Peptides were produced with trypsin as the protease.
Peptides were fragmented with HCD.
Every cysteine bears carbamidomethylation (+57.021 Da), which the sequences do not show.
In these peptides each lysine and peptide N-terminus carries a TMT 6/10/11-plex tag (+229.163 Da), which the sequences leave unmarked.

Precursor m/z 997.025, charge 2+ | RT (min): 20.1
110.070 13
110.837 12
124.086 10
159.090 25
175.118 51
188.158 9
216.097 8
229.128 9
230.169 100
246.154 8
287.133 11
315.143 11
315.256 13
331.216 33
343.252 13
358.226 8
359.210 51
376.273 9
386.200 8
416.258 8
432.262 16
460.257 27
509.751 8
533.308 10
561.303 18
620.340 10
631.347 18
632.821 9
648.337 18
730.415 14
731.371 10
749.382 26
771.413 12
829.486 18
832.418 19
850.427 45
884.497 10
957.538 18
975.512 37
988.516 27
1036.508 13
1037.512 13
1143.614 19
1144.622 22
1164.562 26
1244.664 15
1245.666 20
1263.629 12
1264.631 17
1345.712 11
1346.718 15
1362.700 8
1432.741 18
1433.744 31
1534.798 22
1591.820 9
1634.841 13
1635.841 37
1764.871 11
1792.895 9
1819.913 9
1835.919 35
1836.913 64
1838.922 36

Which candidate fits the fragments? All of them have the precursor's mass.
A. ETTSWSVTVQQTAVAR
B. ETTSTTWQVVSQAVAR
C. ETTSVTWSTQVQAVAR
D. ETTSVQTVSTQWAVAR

Answer: B
b and y ions matched in the spectrum: 10 for A, 22 for B, 10 for C and 10 for D.

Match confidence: secure
Labelled peaks:
175.118: y1
246.154: y2
416.258: y4
631.347: y6
730.415: y7
829.486: y8
957.538: y9
1143.614: y10
1244.664: y11
1345.712: y12
1432.741: y13
1634.841: y15
359.210: b1
460.257: b2
561.303: b3
648.337: b4
749.382: b5
850.427: b6
1036.508: b7
1164.562: b8
1263.629: b9
1362.700: b10
229.128: y2-NH3
731.371: b5-H2O
832.418: b6-H2O
331.216: a1
432.262: a2
533.308: a3
620.340: a4
988.516: p-NH3^2
216.097: internal-SQ
287.133: internal-SQA
315.143: internal-WQ
386.200: internal-VSQA
159.090: immonium W
230.169: tag ion
1037.512: b7 13C
1144.622: y10 13C
1245.666: y11 13C
1264.631: b9 13C
1346.718: y12 13C
1433.744: y13 13C